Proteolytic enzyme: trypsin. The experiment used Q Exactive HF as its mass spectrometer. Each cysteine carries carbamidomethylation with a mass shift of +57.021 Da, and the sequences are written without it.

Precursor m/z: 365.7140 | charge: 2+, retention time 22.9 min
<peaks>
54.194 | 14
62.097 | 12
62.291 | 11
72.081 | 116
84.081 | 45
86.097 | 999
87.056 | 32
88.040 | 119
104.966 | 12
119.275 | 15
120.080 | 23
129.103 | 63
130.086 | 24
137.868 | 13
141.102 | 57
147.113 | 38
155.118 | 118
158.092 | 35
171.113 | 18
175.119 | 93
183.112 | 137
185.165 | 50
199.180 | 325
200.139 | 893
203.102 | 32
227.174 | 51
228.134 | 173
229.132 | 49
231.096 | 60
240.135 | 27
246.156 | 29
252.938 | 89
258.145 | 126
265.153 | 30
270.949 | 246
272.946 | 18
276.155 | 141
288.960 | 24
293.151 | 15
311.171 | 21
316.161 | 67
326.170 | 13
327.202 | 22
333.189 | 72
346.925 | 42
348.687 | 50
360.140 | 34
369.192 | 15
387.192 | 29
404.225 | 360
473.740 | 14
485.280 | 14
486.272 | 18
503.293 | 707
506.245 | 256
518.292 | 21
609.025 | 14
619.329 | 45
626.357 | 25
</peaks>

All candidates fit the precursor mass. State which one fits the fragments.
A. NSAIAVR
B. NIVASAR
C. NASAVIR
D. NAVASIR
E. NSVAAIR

NIVASAR (B). Per candidate, the matched b and y ions number 1 for A, 7 for B, 1 for C, 1 for D and 1 for E.

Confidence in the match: confident
Marked peaks:
72.081: V immonium
86.097: L/I immonium
87.056: a1
158.092: y1-NH3
171.113: int(VA)
175.119: y1
200.139: a2
228.134: b2
229.132: y2-NH3
240.135: int(VAS-H2O)
246.156: y2
258.145: int(VAS)
316.161: y3-NH3
327.202: b3
333.189: y3
404.225: y4
503.293: y5